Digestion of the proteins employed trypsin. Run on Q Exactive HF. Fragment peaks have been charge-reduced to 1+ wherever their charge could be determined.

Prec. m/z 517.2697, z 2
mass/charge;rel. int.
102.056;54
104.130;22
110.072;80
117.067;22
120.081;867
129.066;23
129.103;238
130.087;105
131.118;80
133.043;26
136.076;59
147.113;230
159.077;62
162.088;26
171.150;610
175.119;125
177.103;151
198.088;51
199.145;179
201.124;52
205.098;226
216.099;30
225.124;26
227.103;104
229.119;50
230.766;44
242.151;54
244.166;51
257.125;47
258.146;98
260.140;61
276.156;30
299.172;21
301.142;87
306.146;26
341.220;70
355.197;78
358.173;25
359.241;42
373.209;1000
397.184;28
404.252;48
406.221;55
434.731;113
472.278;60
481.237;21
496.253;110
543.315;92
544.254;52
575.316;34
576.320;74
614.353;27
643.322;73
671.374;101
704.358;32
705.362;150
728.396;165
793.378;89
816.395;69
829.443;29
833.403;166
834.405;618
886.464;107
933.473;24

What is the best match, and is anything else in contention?
FGTGGAAVPEK - 99%

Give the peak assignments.
y1 147.113; y2 276.156; y3 373.209; y4 472.278; y5 543.315; y6 614.353; y7 671.374; y8 728.396; y9 829.443; y10 886.464; b2 205.098; b3 306.146; y1-H2O 129.103; y1-NH3 130.087; y2-H2O 258.146; y3-H2O 355.197; y9-H2O²⁺ 406.221; y10-H2O²⁺ 434.731; b7-H2O 544.254; b8-H2O 643.322; a2 177.103; int. GA 129.066; int. GT 159.077; int. GTG-H2O 198.088; int. GTG 216.099; int. PE 227.103; int. AAV 242.151; int. GGAA 257.125; int. GAAV 299.172; imm. E 102.056; imm. F 120.081

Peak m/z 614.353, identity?
Identity of m/z 614.353: y6 - the last 6 residues (AAVPEK), charge 1+.

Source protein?
Elongin-A (Eloa, Q8CB77), residues 682 to 692.

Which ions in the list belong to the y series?
y1, y2, y3, y4, y5, y6, y7, y8, y9 and y10.

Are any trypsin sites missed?
No missed cleavages.